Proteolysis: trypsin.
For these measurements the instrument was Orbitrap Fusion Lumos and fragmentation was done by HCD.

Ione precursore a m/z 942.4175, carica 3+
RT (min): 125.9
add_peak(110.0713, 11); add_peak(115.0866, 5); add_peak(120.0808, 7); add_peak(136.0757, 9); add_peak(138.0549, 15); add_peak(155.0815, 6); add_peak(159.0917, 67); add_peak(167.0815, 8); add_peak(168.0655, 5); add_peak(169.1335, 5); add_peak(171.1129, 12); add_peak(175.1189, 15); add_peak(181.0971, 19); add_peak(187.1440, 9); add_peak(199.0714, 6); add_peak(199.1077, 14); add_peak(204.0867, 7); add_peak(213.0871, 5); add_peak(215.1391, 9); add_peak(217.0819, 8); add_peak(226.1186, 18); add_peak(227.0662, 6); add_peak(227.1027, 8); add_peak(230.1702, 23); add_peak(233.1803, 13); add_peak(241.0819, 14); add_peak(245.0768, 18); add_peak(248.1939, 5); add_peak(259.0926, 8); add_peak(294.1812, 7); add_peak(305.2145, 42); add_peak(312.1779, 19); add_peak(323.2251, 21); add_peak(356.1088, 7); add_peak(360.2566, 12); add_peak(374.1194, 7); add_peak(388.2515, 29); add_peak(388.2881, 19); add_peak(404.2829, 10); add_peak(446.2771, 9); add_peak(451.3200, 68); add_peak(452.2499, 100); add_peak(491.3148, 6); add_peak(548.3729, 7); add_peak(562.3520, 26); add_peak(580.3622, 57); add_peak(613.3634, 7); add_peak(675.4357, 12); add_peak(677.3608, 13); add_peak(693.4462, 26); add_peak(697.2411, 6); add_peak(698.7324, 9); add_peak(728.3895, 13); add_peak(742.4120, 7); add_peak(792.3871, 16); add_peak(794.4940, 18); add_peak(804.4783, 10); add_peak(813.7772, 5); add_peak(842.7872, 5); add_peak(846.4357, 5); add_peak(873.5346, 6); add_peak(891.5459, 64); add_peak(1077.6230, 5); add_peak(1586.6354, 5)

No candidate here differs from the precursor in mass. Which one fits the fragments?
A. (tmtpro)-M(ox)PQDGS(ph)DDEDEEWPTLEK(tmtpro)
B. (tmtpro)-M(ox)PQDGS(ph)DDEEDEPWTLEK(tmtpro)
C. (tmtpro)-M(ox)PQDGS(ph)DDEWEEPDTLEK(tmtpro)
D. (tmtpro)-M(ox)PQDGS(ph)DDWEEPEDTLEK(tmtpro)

(A)

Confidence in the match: near certain
Annotated peaks:
159.0917: immonium W
171.1129: int(PT-CO)
181.0971: int(PT-H2O)
187.1440: int(TL-CO)
199.1077: int(PT)
215.1391: int(TL)
217.0819: int(DE-CO)
226.1186: int(PQ)
227.0662: int(DE-H2O)
241.0819: int(EE-H2O)
245.0768: int(DE)
259.0926: int(EE)
305.2145: cleaved tag
356.1088: int(EDE-H2O)
374.1194: int(EDE)
446.2771: y5(2+)
451.3200: y1
452.2499: b1
562.3520: y2-H2O
580.3622: y2
613.3634: b3-CH4SO
675.4357: y3-H2O
677.3608: b3
693.4462: y3
728.3895: b4-CH4SO
792.3871: b4
794.4940: y4
873.5346: y5-H2O
891.5459: y5
1077.6230: y6